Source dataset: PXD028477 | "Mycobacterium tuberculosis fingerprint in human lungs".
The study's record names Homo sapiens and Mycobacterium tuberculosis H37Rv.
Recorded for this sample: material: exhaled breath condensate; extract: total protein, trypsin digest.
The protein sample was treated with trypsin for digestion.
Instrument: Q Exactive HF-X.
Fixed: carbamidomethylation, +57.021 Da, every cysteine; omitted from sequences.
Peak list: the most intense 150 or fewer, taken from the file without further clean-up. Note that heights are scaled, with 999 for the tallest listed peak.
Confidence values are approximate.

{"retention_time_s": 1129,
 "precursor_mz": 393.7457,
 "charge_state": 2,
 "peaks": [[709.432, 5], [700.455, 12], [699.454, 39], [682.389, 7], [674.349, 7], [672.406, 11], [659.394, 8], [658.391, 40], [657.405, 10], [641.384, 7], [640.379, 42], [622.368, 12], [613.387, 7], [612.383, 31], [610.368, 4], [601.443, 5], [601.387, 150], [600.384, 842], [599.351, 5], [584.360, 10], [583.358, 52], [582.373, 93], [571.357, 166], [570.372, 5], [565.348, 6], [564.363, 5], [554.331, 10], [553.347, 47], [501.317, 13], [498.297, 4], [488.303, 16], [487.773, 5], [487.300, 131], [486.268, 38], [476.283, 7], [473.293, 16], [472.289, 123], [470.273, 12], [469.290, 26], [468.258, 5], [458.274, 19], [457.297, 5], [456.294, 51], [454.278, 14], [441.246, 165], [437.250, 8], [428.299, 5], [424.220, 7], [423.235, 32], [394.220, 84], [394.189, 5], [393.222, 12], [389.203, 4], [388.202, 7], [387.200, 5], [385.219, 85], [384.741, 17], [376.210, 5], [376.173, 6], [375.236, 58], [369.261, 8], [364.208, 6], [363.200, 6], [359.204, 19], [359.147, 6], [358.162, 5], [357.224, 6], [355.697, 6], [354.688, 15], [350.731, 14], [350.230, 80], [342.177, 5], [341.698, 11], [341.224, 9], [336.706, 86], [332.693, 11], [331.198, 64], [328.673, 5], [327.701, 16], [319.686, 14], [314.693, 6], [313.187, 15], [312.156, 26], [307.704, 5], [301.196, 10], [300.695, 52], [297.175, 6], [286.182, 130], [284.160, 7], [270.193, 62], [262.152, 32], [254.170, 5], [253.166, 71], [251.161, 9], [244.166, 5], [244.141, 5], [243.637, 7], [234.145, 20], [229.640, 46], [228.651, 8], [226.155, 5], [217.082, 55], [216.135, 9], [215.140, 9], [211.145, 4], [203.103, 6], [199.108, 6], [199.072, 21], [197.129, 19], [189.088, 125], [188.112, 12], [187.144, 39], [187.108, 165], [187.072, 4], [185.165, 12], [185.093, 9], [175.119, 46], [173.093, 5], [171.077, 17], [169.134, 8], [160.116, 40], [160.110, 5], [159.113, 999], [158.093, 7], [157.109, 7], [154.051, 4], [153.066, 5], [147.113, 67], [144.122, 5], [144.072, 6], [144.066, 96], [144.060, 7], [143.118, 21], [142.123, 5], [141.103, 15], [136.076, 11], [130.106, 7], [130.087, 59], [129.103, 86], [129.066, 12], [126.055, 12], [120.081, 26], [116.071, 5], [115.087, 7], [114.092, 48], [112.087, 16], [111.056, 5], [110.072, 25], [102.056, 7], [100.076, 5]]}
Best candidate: SVIRPSK
Estimated confidence: 99%
Mods: none
Elemental formula: C34H63N11O10
Mass error: +1.2 ppm
Matched intensity: 60%
Bonds covered: 6 of 6
Species: Homo sapiens
Precursor neutral mass: 785.477 Da
Peptide ends: one end was not made by the enzyme
Explained peaks:
112.087  Imm-R-NH3
129.103  y1-H2O
130.087  y1-NH3
130.106  y1-H2O 13C
147.113  y1
159.113  a2
160.116  a2 13C
185.093  int. PS
187.108  b2
188.112  b2 13C
216.135  y2-H2O
228.651  b4²⁺
234.145  y2
270.193  int. IR
300.695  y5²⁺
301.196  y5²⁺ 13C
313.187  y3-H2O
331.198  y3
341.224  y6-H2O²⁺
350.230  y6²⁺
350.731  y6²⁺ 13C
369.261  int. VIR
384.741  precursor-H2O²⁺
428.299  a4
454.278  int. IRPS
456.294  b4
457.297  b4 13C
469.290  y4-H2O
470.273  y4-NH3
487.300  y4
488.303  y4 13C
553.347  b5
582.373  y5-H2O
583.358  y5-NH3
584.360  y5-NH3 13C
600.384  y5
601.387  y5 13C
612.383  a6
613.387  a6 13C
622.368  b6-H2O
640.379  b6
641.384  b6 13C
699.454  y6
700.455  y6 13C